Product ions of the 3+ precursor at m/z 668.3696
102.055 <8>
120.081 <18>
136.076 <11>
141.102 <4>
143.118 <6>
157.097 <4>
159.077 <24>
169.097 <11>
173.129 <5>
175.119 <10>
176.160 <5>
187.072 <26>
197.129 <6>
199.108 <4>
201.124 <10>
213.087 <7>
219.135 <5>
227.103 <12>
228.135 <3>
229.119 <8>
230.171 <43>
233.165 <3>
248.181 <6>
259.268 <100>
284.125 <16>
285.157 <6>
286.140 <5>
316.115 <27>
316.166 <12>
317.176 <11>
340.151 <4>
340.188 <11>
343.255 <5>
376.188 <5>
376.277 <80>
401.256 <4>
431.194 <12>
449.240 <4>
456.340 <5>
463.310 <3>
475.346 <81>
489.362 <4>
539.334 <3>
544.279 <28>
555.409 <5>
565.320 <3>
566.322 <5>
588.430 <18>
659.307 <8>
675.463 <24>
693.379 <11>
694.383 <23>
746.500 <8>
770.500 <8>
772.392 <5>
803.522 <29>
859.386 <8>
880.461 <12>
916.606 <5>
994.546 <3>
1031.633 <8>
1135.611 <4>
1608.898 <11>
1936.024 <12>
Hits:
1. DAEIDPAFLDIGASLVK[TMT6plex] 99%
Modifications: a TMT 6/10/11-plex tag on K17
Calculated mass: 2002.0826 Da
Explained intensity: 61%
Cleavages seen: 11 of 16
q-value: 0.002
Source protein: Uncharacterized protein YugN (yugN, O05246)
Taxon: Bacillus subtilis
Residues the ladder does not order: D1-A2, I4-F8
Assigned peaks:
m/z 102.055: immonium E
m/z 120.081: immonium F
m/z 141.102: int(PA-CO)
m/z 159.077: a2
m/z 169.097: int(PA)
m/z 173.129: int(SL-CO)
m/z 187.072: b2
m/z 201.124: int(SL)
m/z 213.087: int(DP)
m/z 229.119: int(ID)
m/z 230.171: intact tag
m/z 284.125: int(DPA)
m/z 286.140: int(DIG)
m/z 316.115: b3
m/z 316.166: int(PAF)
m/z 376.188: int(FLD)
m/z 376.277: y1
m/z 431.194: int(DPAF)
m/z 475.346: y2
m/z 544.279: int(PAFLD)
m/z 588.430: y3
m/z 675.463: y4
m/z 746.500: y5
m/z 803.522: y6
m/z 859.386: b8
m/z 916.606: y7
m/z 1031.633: y8

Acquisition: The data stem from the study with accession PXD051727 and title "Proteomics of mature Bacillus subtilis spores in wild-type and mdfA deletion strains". Source species: Bacillus subtilis PY79. Sample conditions: strain: PY79; material: mature spores; extract: high pH reversed-phase peptide fraction; fraction: 3. Protease used: trypsin. Instrument used: Orbitrap Fusion.